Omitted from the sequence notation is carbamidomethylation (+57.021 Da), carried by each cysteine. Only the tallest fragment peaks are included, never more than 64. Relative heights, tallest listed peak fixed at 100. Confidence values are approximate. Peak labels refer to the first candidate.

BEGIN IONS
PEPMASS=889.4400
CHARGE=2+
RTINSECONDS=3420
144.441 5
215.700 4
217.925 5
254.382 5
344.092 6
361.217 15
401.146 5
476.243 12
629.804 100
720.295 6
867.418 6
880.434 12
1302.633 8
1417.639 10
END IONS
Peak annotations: 361.217 [y3 +VSR] | 476.243 [y4 +D] | 629.804 [y11²⁺] | 1302.633 [b11] | 1417.639 [b12 +D] | 880.434 [p-H2O²⁺]
Match: YKLDPSTPREN(deam)DVSR
Chance of being right: 60%

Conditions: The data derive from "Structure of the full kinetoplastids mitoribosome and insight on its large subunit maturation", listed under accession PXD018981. The study's record names Leishmania tarentolae and Trypanosoma cruzi cruzi. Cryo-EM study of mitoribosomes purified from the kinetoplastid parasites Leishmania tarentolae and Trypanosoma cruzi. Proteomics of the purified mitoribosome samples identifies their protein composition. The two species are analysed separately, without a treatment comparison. The protease used was trypsin. Which instrument? Q Exactive.